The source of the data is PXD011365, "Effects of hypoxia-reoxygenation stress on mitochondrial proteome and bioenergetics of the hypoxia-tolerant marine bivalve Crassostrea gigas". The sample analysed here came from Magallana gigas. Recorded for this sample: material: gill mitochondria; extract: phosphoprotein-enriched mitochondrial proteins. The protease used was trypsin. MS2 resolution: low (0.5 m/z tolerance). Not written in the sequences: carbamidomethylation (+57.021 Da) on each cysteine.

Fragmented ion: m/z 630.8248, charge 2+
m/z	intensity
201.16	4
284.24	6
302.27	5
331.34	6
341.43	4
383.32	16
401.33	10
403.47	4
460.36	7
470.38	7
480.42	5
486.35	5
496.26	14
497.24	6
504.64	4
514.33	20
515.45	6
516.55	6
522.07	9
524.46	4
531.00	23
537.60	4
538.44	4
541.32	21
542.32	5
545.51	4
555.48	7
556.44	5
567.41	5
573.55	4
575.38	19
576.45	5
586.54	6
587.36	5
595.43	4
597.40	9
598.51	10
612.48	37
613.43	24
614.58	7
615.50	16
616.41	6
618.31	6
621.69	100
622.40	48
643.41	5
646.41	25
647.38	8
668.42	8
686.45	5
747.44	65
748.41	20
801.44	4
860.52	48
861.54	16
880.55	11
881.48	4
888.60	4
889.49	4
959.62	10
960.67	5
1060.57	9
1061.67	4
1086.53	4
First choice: AETVITADEGVR - secure, 99%
Molecular formula: C52H89N15O21
Calculated mass: 1259.6357 Da
Error: -0.6 ppm
Matched intensity: 66%
Bond coverage: 10 of 11
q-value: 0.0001
Measured neutral mass: 1259.635 Da
What each peak is: 201.16: b2+, 284.24: b3-H2O+, 302.27: b3+, 331.34: y3+, 383.32: b4-H2O+, 401.33: b4+, 460.36: y4+, 480.42: y9++, 486.35: a5+, 496.26: b5-H2O+, 514.33: b5+, 515.45: b5+ isotope, 522.07: y10-H2O++, 531.00: y10++, 575.38: y5+, 576.45: y5+ isotope, 595.43: y11++, 597.40: b6-H2O+, 615.50: b6+, 616.41: b6+ isotope, 621.69: precursor-H2O++, 646.41: y6+, 647.38: y6+ isotope, 668.42: b7-H2O+, 686.45: b7+, 747.44: y7+, 748.41: y7+ isotope, 801.44: b8+, 860.52: y8+, 861.54: y8+ isotope, 959.62: y9+, 960.67: y9+ isotope, 1060.57: y10+, 1061.67: y10+ isotope, 1086.53: b11+